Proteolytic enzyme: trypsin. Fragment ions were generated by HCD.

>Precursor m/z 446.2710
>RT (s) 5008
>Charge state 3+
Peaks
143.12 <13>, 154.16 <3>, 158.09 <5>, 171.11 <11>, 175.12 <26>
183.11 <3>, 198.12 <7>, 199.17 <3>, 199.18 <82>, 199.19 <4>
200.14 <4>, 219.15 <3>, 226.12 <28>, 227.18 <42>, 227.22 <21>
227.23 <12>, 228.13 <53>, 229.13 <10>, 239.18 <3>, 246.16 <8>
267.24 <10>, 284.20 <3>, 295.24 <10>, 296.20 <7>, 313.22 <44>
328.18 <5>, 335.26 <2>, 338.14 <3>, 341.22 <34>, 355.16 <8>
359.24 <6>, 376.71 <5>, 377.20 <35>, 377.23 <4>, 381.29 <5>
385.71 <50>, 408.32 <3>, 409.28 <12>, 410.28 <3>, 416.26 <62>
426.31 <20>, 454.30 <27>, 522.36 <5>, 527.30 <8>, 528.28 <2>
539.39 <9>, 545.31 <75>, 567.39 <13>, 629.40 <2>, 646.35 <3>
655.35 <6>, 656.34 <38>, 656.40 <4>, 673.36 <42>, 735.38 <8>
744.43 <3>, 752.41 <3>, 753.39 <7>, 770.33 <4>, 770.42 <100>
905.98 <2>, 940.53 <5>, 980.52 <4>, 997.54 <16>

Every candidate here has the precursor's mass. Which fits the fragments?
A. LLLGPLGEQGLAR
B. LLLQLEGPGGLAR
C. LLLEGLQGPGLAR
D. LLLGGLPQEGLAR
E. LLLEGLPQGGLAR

D, sequence LLLGGLPQEGLAR. Ion matches (b and y): 8 for A, 6 for B, 6 for C, 13 for D and 6 for E.

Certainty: 99%
Fragment assignments: 175.12 -> y(1); 246.16 -> y(2); 359.24 -> y(3); 416.26 -> y(4); 545.31 -> y(5); 673.36 -> y(6); 770.42 -> y(7); 385.71 -> y(7)^2; 940.53 -> y(9); 997.54 -> y(10); 227.18 -> b(2); 454.30 -> b(5); 567.39 -> b(6); 158.09 -> y(1)-NH3; 229.13 -> y(2)-NH3; 527.30 -> y(5)-H2O; 528.28 -> y(5)-NH3; 655.35 -> y(6)-H2O; 656.34 -> y(6)-NH3; 328.18 -> y(6)-H2O^2; 752.41 -> y(7)-H2O; 753.39 -> y(7)-NH3; 376.71 -> y(7)-H2O^2; 377.20 -> y(7)-NH3^2; 980.52 -> y(10)-NH3; 199.18 -> a(2); 426.31 -> a(5); 539.39 -> a(6); 143.12 -> int LG-CO; 171.11 -> int LG; 198.12 -> int PQ-CO; 226.12 -> int PQ; 228.13 -> int LGG; 284.20 -> int LLG; 341.22 -> int LLGG; 355.16 -> int PQE